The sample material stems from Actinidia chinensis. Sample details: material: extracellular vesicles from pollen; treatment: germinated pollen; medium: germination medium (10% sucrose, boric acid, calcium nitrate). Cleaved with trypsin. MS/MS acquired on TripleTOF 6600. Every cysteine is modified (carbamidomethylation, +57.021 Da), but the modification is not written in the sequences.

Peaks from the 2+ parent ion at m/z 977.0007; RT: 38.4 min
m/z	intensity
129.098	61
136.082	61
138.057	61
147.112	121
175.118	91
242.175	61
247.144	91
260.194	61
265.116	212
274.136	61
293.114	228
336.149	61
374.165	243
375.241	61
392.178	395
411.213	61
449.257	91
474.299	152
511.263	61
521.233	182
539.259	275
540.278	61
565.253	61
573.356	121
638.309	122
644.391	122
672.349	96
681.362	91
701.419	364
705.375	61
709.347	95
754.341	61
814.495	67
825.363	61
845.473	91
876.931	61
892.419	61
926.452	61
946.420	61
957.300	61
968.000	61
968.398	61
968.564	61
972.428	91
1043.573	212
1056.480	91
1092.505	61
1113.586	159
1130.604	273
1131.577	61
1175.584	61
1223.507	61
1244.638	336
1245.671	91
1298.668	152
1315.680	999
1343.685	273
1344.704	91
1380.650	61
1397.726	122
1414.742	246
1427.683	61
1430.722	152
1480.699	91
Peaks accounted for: 147.112 (y(1)); 247.144 (int VF); 260.194 (y(2)); 265.116 (a(2)); 293.114 (b(2)); 374.165 (b(3)-H2O); 392.178 (b(3)); 474.299 (y(4)); 521.233 (b(4)-H2O); 539.259 (b(4)); 573.356 (y(5)); 638.309 (b(5)); 644.391 (y(6)); 681.362 (a(6)); 701.419 (y(7)); 709.347 (b(6)); 814.495 (y(8)); 892.419 (b(8)-H2O); 968.000 (prec-H2O++); 1043.573 (y(10)); 1113.586 (y(11)-NH3); 1130.604 (y(11)); 1244.638 (y(12)); 1298.668 (y(13)-NH3); 1315.680 (y(13)); 1380.650 (b(13)); 1397.726 (y(14)-NH3); 1414.742 (y(14))
Candidates:
1. EYVFVANSDNLGAVVDLK: 99%
Modifications: none | Monoisotopic mass: 1951.9891 Da | Explained intensity: 67% | Backbone bonds with an ion: 14 of 17 | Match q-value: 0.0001 | Precursor neutral mass: 1951.987 Da